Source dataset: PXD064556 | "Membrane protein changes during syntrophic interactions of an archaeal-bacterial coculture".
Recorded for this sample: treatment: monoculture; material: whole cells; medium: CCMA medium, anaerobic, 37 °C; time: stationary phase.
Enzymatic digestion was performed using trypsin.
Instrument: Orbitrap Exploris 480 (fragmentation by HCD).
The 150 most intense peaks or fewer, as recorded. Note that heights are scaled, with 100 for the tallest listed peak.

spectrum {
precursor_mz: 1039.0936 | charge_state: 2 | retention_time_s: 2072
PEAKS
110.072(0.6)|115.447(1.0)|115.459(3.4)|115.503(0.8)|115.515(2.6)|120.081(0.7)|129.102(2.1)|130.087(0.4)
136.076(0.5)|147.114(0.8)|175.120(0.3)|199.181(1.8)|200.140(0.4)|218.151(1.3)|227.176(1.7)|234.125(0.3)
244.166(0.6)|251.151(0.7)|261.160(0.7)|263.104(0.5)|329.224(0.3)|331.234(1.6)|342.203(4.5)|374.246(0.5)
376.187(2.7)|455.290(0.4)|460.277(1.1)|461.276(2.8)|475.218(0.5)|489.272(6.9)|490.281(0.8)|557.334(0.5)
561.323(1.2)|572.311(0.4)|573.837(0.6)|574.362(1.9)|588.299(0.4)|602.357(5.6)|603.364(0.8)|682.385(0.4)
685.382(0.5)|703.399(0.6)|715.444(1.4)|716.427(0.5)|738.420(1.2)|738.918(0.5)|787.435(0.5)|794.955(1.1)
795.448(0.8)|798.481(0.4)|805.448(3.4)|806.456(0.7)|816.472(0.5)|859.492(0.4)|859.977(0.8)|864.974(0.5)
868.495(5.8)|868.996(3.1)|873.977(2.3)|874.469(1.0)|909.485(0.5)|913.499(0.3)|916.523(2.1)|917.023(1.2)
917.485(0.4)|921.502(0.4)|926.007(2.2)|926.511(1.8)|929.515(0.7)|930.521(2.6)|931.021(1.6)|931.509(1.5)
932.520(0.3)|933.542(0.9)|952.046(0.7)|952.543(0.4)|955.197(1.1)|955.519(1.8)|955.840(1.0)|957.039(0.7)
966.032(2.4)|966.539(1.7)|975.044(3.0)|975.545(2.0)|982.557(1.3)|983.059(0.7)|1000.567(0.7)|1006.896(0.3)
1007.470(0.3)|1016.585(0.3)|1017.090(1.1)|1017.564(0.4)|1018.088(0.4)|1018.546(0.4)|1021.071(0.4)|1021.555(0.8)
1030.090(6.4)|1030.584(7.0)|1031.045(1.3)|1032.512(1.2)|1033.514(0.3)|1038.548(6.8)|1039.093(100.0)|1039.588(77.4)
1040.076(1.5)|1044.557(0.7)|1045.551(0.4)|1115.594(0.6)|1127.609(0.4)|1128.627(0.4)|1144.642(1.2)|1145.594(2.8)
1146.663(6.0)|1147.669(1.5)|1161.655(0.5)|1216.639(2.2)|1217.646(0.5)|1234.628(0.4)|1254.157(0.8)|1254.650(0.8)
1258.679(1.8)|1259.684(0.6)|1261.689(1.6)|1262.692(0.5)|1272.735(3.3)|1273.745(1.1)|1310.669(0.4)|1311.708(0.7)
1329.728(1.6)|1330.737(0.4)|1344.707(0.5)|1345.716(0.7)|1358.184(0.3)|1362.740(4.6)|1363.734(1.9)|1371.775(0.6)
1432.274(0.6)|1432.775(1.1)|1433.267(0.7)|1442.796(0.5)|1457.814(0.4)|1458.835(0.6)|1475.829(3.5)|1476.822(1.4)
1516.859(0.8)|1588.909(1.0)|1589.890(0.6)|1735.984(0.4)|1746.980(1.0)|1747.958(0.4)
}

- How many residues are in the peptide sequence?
  Number of residues: 18.

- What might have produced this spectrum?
  1. ILDFLITDGRKPFTEIAK [secure, 99%]

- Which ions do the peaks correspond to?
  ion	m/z
F immonium	120.08
y1-H2O	129.10
y1-NH3	130.09
y1	147.11
a2	199.18
y2-H2O	200.14
y2	218.15
b2	227.18
FL internal	261.16
DF internal	263.10
y3	331.23
b3	342.20
FLI internal	374.25
LDF internal	376.19
y4	460.28
a4	461.28
PFTE internal	475.22
b4	489.27
y5	561.32
y10++	573.84
a5	574.36
b5	602.36
b5 iso1	603.36
b6	715.44
y13++	738.42
y13++ iso1	738.92
y7-H2O	787.44
y14++	794.96
b7-H2O	798.48
y7	805.45
y7 iso1	806.46
y15-H2O++	859.49
y15-NH3++	859.98
b15-H2O++	864.97
y15++	868.50
y15++ iso1	869.00
b15++	873.98
b8-H2O	913.50
y8-NH3	916.52
y16-NH3++	917.49
b16-H2O++	921.50
y16++	926.01
y16++ iso1	926.51
b16++	930.52
b16++ iso1	931.02
b8	931.51
b8 iso1	932.52
y8	933.54
b17-H2O++	957.04
b17++	966.03
b17++ iso1	966.54
y17++	982.56
y17++ iso1	983.06
p-H2O++	1030.09
p-H2O++ iso1	1030.58
p++	1039.09
p++ iso1	1039.59
b10-NH3	1127.61
b10	1144.64
y10	1146.66
y10 iso1	1147.67
y11	1261.69
y11 iso1	1262.69
b11	1272.74
b11 iso1	1273.75
y12-NH3	1345.72
y12	1362.74
y12 iso1	1363.73
y13-H2O	1457.81
y13	1475.83
y13 iso1	1476.82
b13	1516.86
y14	1588.91
y15	1735.98